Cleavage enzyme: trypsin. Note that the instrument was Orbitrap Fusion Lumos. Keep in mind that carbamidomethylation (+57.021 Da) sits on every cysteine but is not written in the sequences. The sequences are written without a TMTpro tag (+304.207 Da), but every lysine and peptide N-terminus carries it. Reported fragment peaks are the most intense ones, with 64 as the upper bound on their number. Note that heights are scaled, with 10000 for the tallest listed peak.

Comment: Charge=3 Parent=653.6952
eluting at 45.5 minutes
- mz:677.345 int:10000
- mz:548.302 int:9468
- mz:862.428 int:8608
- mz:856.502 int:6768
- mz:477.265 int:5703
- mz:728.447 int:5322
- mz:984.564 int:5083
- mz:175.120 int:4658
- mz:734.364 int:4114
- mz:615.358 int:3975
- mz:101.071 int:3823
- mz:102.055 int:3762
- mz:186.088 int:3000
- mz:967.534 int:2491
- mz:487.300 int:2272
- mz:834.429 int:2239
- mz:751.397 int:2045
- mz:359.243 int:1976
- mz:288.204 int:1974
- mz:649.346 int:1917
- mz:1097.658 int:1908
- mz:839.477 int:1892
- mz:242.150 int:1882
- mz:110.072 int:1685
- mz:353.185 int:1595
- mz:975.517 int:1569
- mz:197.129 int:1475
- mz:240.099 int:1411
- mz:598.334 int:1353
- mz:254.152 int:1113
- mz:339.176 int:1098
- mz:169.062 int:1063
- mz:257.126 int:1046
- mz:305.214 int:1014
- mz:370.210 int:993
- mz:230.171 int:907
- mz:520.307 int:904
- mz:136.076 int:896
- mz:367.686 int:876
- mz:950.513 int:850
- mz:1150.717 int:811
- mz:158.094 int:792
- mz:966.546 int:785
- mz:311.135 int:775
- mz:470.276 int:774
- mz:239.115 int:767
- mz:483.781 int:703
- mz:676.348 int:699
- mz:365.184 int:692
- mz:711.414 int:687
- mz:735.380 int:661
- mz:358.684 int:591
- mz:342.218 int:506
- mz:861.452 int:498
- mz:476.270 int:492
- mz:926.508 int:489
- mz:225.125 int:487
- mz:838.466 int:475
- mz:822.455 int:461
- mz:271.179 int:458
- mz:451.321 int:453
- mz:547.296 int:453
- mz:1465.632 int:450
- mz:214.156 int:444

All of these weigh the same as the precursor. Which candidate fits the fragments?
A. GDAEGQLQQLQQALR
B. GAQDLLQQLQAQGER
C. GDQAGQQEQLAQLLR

The answer is A. Per candidate, the matched b and y ions number 15 for A, 2 for B and 5 for C.

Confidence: almost certain, 99%
Ion assignments: 101.071 = imm. Q; 102.055 = imm. E; 158.094 = y1-NH3; 175.120 = y1; 186.088 = internal GQ; 214.156 = internal QL-CO; 242.150 = internal QL; 257.126 = internal QQ; 271.179 = y2-NH3; 288.204 = y2; 305.214 = cleaved tag; 342.218 = y3-NH3; 359.243 = y3; 370.210 = internal QLQ; 470.276 = y4-NH3; 477.265 = b2; 487.300 = y4; 520.307 = a3; 548.302 = b3; 598.334 = y5-NH3; 615.358 = y5; 649.346 = a4; 677.345 = b4; 711.414 = y6-NH3; 728.447 = y6; 734.364 = b5; 834.429 = a6; 839.477 = y7-NH3; 856.502 = y7; 862.428 = b6; 967.534 = y8-NH3; 975.517 = b7; 984.564 = y8; 1097.658 = y9